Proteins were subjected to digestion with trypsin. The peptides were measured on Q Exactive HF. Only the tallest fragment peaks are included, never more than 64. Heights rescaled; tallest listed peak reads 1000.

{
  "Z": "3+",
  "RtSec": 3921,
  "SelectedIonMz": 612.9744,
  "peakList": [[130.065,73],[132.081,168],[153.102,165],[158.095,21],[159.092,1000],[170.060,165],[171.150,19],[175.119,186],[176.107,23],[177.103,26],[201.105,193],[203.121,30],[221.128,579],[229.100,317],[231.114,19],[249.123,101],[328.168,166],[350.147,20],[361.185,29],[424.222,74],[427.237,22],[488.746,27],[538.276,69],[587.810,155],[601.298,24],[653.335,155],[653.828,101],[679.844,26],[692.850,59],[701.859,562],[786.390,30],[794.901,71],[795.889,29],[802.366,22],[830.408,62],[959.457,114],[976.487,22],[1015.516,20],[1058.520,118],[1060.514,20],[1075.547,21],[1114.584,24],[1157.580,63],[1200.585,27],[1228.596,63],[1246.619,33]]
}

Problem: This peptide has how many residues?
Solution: It has 15 residues.

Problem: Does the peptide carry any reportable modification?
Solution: No modification to report.

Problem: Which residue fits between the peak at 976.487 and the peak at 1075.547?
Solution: A residue mass of 99.068, that of valine (V), matches the observed gap of 99.060.

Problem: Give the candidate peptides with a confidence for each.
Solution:
- TFWPMVVEQTTRGER (prob. 99%)

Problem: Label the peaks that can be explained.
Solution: Imm-W (159.092), a2+ (221.128), y12++ (701.859), int(PM) (229.100), int(PM-CO) (201.105), y1+ (175.119), int(PMV) (328.168), y11++ (653.335), y10++ (587.810), y9-NH3+ (1058.520), y8-NH3+ (959.457), b2+ (249.123), y7++ (424.222), y13++ (794.901), y9++ (538.276), y10-NH3+ (1157.580), y7-NH3+ (830.408), y12-H2O++ (692.850), y13-NH3++ (786.390), y3+ (361.185), y8++ (488.746), y5-NH3+ (601.298), int(PMVV) (427.237), y8+ (976.487), y1-NH3+ (158.095), y9+ (1075.547), b2-H2O+ (231.114)